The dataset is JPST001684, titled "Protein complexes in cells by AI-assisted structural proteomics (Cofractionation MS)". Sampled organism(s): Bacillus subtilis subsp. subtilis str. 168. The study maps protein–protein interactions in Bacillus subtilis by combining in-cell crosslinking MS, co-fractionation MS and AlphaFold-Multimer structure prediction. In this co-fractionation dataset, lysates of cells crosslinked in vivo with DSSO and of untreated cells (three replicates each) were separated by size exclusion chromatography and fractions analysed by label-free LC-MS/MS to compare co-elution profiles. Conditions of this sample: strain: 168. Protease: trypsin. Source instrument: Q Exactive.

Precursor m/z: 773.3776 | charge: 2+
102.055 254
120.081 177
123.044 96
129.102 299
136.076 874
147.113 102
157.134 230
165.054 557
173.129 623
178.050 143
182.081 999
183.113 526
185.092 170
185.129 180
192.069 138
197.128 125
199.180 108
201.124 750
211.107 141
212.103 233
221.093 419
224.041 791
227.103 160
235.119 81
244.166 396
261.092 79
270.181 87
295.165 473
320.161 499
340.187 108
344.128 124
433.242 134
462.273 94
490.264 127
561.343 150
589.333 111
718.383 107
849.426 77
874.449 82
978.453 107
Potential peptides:
1. YGVLGVEMETTALY (firm, 99%)
Elemental formula: C70H108N14O23S | Calculated monoisotopic mass: 1544.7432 Da | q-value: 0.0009 | From protein: Purine nucleoside phosphorylase DeoD-type (deoD, O34925) | Residues: 172-185 | Neutral mass: 1544.741 Da | Order not fixed by the main ion series: Y1-G2, T10-A12
Identified fragments: 182.081 y1+; 136.076 Imm-Y; 320.161 b3+; 295.165 y2+; 221.093 b2+; 102.055 Imm-E; 561.343 a6+; 433.242 b4+; 490.264 b5+; 589.333 b6+; 978.453 b9+; 718.383 b7+; 462.273 a5+; 270.181 internal-GVL; 849.426 b8+